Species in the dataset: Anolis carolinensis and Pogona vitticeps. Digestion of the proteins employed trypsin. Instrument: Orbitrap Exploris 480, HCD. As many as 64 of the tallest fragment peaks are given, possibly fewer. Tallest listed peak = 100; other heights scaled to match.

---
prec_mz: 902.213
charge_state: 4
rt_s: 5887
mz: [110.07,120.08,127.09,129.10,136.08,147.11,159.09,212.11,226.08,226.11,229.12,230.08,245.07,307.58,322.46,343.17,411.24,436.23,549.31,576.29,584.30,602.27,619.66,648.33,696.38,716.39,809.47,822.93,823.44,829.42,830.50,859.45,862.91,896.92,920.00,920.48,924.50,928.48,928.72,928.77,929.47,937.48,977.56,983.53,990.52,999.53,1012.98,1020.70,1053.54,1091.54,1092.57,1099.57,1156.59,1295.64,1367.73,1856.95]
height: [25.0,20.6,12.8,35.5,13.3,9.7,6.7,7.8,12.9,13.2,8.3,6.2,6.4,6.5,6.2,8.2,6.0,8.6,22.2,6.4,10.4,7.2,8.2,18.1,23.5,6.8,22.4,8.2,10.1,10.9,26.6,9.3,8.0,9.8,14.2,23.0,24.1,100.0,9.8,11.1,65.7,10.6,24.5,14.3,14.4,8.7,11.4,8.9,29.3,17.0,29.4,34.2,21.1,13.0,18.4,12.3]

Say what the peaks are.
830.50 y7, 977.56 y8, 1092.57 y9, 1367.73 y11, 822.93 y13^2, 928.48 y15^2, 1099.57 y18^2, 436.23 b4, 549.31 b5, 696.38 b6, 809.47 b7, 924.50 b8, 1053.54 b9, 584.30 b10^2, 1295.64 b11, 648.33 b11^2, 212.11 internal PN, 229.12 internal LD, 230.08 internal DN, 110.07 H immonium, 120.08 F immonium, 136.08 Y immonium, 823.44 y13^2 M+1

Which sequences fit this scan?
AVHQLFLDENQIDNIPNNYFKDFPNLAFLR - 99%